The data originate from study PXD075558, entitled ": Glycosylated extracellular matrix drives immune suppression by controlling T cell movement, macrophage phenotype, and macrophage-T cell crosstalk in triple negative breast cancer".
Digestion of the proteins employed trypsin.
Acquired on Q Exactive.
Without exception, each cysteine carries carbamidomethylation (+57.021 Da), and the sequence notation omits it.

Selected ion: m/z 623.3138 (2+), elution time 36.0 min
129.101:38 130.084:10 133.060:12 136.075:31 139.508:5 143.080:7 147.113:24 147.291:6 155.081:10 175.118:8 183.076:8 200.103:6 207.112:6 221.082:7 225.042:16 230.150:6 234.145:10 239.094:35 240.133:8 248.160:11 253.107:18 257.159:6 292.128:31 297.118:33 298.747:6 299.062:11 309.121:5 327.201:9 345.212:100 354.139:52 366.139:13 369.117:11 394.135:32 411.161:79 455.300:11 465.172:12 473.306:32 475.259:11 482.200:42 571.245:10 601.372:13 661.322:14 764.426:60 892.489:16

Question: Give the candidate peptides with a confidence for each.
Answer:
  [Gln->pyro-Glu]-QANGGAYQKPTK - 99%

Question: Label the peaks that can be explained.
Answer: 147.113 = y1; 248.160 = y2; 345.212 = y3; 473.306 = y4; 601.372 = y5; 764.426 = y6; 892.489 = y8; 475.259 = y9^2+; 183.076 = b2; 297.118 = b3; 354.139 = b4; 411.161 = b5; 482.200 = b6; 129.101 = y1-18; 130.084 = y1-17; 230.150 = y2-18; 327.201 = y3-18; 455.300 = y4-18; 394.135 = b5-17; 465.172 = b6-17; 155.081 = a2; 257.159 = internal-QK; 292.128 = internal-YQ; 136.075 = Imm-Y

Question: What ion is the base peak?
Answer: The identity of the m/z 345.212 peak is y3: the last 3 residues (PTK), charge 1+.

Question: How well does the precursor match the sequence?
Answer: Error in ppm: -1.5 (calculated m/z 623.3148).

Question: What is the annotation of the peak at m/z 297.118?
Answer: What appears at m/z 297.118 is b3, namely the first 3 residues (QAN), charge 1+.

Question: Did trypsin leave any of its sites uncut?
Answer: The peptide contains none.